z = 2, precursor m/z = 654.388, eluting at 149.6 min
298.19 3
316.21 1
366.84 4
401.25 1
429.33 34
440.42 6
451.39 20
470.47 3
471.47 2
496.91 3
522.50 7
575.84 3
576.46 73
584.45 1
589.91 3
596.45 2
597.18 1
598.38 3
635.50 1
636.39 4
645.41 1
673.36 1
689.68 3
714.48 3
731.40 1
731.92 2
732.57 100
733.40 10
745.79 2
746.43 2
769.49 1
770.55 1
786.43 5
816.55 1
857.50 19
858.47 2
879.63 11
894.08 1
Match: (ac)-SWLFPLAK(tmtpro)
Confidence in the match: confident
Mods: acetylation on the N-terminus and a TMTpro tag on K8
Chemical formula: C59[13C]7H99N11[15N]2O14
Monoisotopic mass: 1306.7610 Da
Cleavages seen: 6 of 7
Protein match: Vacuolar protein sorting-associated protein 37A (Vps37a, Q8CHS8)
Protein positions: 2-9
Observed mass: 1306.761 Da
Residues the ladder does not order: P5-L6
Peaks accounted for: 298.19 -> b2-H2O, 366.84 -> y4^2, 429.33 -> b3, 440.42 -> y5^2, 451.39 -> y1, 496.91 -> y6^2, 522.50 -> y2, 576.46 -> b4, 589.91 -> y7^2, 714.48 -> y4-H2O, 732.57 -> y4, 733.40 -> y4 M+1, 786.43 -> b6, 857.50 -> b7, 858.47 -> b7 M+1, 879.63 -> y5

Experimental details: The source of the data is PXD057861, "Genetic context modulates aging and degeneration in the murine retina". This sample is of Mus musculus origin. The sample: material: retina; mixed conditions: nine mouse strains at 4, 12 and 18 months, both sexes, plus pooled carrier channel. Protein digestion was performed with trypsin. Peptides were fragmented with CID and the spectra were recorded on Orbitrap Eclipse. MS2 resolution: low (0.5 m/z tolerance).